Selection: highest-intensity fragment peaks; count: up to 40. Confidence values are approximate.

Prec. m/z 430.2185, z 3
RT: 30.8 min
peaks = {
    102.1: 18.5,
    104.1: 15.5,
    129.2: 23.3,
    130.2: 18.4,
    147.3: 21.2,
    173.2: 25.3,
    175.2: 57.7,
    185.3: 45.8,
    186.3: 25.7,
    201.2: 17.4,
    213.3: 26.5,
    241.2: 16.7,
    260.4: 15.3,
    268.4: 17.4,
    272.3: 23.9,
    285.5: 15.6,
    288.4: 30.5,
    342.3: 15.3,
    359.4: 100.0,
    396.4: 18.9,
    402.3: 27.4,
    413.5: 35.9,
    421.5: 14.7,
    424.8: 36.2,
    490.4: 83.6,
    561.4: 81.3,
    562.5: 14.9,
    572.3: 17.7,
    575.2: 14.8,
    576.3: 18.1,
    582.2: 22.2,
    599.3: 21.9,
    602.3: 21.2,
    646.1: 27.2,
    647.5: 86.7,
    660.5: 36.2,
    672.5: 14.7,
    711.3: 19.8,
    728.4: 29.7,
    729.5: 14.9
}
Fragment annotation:
175.2 y1
288.4 y2
359.4 y3
490.4 y4
561.4 y5
413.5 b3
599.3 b5
728.4 b6
342.3 y3-NH3
396.4 b3-NH3
104.1 imm M
562.5 y5 isotope
729.5 b6 isotope
Match: QRQEGEAMALR - 0.99
Modified residues: none
Chemical formula: C51H89N19O18S
Monoisotopic mass: 1287.6354 Da
Error: -1.3 ppm
Matched intensity: 44%
Protein: Rootletin (Crocc, Q8CJ40)
Neutral mass: 1287.634 Da
Residues whose order the peaks leave open: Q1-Q3, E4-G5

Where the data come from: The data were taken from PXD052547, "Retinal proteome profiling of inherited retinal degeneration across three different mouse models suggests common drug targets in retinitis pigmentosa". Organism of origin: Mus musculus. Sample details: material: retina; genotype: RhoP23H/WT heterozygous; health: retinitis pigmentosa model (autosomal dominant). Digestion: trypsin. The instrument was Orbitrap Fusion Lumos, and the fragmentation method was HCD. Expect fragment mass errors of up to 0.5 m/z.